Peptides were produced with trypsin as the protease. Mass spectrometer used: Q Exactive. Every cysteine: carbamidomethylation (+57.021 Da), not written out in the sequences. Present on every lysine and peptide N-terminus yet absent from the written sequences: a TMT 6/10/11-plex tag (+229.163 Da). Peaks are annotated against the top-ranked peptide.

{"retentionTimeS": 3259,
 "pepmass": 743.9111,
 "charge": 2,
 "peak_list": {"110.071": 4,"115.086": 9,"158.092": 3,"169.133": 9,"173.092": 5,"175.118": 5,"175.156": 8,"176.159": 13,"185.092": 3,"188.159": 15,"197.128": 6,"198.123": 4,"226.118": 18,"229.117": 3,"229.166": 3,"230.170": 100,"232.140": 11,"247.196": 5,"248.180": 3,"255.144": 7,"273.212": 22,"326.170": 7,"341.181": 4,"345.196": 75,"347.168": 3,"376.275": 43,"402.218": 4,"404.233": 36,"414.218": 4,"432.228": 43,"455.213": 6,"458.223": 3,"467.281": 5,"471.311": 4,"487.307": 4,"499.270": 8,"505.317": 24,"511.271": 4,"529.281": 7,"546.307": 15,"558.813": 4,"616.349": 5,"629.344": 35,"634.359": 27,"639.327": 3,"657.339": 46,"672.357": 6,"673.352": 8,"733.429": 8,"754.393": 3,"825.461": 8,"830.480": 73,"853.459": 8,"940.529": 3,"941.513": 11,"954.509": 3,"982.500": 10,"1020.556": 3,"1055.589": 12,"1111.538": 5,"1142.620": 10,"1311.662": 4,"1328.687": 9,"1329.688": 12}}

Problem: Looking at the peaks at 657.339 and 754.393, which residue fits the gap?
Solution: They sit 97.054 apart, and that matches proline (P) (residue mass 97.053).

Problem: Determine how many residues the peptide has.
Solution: 9 amino acid residues.

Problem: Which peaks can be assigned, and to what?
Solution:
- y1 +K, 376.275
- y2 +E, 505.317
- y3 +E, 634.359
- y4 +V, 733.429
- y5 +P, 830.480
- y7 +PQ, 1055.589
- y8 +S, 1142.620
- b1 +D, 345.196
- b2 +S, 432.228
- b3 +P, 529.281
- b4 +Q, 657.339
- b5 +P, 754.393
- b6 +V, 853.459
- b7 +E, 982.500
- b8 +E, 1111.538
- y2-H2O, 487.307
- y3-H2O, 616.349
- y6-H2O, 940.529
- y6-NH3, 941.513
- b2-H2O, 414.218
- b3-H2O, 511.271
- b4-H2O, 639.327
- a2, 404.233
- a4, 629.344
- a6, 825.461
- a7, 954.509
- internal-PV-CO, 169.133
- internal-SP, 185.092
- internal-PV, 197.128
- internal-PQ-CO, 198.123
- internal-PQ, 226.118
- internal-VE, 229.117
- internal-PVE, 326.170
- internal-PVEE, 455.213
- cleaved tag, 230.170

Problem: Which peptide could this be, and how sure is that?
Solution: DSPQPVEEK (prob. 0.99)